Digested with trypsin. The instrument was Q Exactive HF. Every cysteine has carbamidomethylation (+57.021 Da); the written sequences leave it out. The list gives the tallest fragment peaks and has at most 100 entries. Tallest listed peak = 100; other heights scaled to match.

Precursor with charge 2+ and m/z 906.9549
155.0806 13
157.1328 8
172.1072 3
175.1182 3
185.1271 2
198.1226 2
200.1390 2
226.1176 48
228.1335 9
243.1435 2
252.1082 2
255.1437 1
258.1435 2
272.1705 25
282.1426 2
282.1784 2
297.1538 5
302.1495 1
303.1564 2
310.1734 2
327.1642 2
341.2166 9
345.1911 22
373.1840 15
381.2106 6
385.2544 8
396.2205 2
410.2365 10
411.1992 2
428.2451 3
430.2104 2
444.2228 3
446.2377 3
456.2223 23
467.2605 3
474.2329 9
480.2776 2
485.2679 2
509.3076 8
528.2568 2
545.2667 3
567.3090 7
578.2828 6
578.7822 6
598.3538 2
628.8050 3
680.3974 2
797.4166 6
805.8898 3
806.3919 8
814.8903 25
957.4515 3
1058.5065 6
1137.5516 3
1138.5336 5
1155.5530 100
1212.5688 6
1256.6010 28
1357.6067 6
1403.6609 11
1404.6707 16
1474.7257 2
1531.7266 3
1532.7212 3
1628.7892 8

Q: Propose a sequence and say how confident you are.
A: ALPGAFTPTCSSTHLPR [99%]

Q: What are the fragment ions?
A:
155.0806 → PG internal
157.1328 → a2
175.1182 → y1
185.1271 → b2
226.1176 → PGA internal
255.1437 → y2-NH3
272.1705 → y2
282.1784 → b3
373.1840 → PGAF internal
385.2544 → y3
410.2365 → b5
474.2329 → PGAFT internal
578.2828 → y10++
578.7822 → y10++ iso1
628.8050 → y11++
797.4166 → y7
805.8898 → y15-H2O++
806.3919 → y15-NH3++
814.8903 → y15++
957.4515 → y8
1058.5065 → y9
1137.5516 → y10-H2O
1138.5336 → y10-NH3
1155.5530 → y10
1256.6010 → y11
1403.6609 → y12
1404.6707 → y12 iso1
1474.7257 → y13
1531.7266 → y14
1532.7212 → y14 iso1
1628.7892 → y15

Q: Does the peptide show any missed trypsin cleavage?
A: There are none.

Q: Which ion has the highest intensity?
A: That peak, m/z 1155.5530, is y10: the last 10 residues (PTCSSTHLPR), charge 1+.

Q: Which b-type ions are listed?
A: b2, b3 and b5.